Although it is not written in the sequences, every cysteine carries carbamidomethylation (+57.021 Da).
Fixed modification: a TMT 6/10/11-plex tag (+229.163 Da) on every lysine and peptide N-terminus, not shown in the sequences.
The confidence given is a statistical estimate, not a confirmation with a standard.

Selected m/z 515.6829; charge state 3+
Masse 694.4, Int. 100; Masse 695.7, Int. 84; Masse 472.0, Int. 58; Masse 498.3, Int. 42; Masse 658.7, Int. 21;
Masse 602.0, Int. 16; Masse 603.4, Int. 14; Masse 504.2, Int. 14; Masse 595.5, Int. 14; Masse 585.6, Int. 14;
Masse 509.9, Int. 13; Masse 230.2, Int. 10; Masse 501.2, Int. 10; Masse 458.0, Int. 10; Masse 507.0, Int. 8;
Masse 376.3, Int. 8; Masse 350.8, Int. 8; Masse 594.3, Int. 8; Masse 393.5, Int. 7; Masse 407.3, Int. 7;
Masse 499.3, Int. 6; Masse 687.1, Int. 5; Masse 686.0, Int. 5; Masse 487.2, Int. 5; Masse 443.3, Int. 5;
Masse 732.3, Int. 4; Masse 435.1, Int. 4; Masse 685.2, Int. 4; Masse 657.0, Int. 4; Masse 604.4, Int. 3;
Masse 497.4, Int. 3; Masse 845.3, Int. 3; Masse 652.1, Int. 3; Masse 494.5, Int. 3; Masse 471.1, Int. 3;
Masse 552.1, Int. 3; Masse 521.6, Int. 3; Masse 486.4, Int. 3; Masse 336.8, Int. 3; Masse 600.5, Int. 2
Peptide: LKLEVQK, very likely or IIKEVQK, long shot
More than one sequence is compatible with the scan.
PTMs: only the fixed ones
Mass error: -0.1 ppm
Bonds covered: 6 of 6
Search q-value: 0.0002
Taxon: Homo sapiens
Neutral mass: 1544.027 Da
Order taken from the database: none
Fragment ions under the best match:
Masse 694.4, Int. 100 "unknown"; Masse 695.7, Int. 84 "unknown"; Masse 472.0, Int. 58 "b(4)(2+)"; Masse 498.3, Int. 42 "unknown"; Masse 658.7, Int. 21 "unknown";
Masse 602.0, Int. 16 "y(6)(2+)"; Masse 603.4, Int. 14 "y(3)"; Masse 504.2, Int. 14 "y(2)"; Masse 595.5, Int. 14 "unknown"; Masse 585.6, Int. 14 "b(6)(2+)";
Masse 509.9, Int. 13 "parent-H2O(3+)"; Masse 230.2, Int. 10 "unknown"; Masse 501.2, Int. 10 "unknown"; Masse 458.0, Int. 10 "unknown"; Masse 507.0, Int. 8 "unknown";
Masse 376.3, Int. 8 "y(1)"; Masse 350.8, Int. 8 "b(2)(2+)"; Masse 594.3, Int. 8 "unknown"; Masse 393.5, Int. 7 "unknown"; Masse 407.3, Int. 7 "b(3)(2+)";
Masse 499.3, Int. 6 "unknown"; Masse 687.1, Int. 5 "unknown"; Masse 686.0, Int. 5 "unknown"; Masse 487.2, Int. 5 "y(2)-NH3"; Masse 443.3, Int. 5 "unknown";
Masse 732.3, Int. 4 "y(4)"; Masse 435.1, Int. 4 "unknown"; Masse 685.2, Int. 4 "unknown"; Masse 657.0, Int. 4 "unknown"; Masse 604.4, Int. 3 "y(3) iso1";
Masse 497.4, Int. 3 "unknown"; Masse 845.3, Int. 3 "unknown"; Masse 652.1, Int. 3 "unknown"; Masse 494.5, Int. 3 "unknown"; Masse 471.1, Int. 3 "unknown";
Masse 552.1, Int. 3 "unknown"; Masse 521.6, Int. 3 "b(5)(2+)"; Masse 486.4, Int. 3 "unknown"; Masse 336.8, Int. 3 "unknown"; Masse 600.5, Int. 2 "unknown"

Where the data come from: This sample is of Homo sapiens origin. The peptides result from digestion with trypsin. Instrument: Orbitrap Fusion, CID. Expect fragment mass errors of up to 0.5 m/z.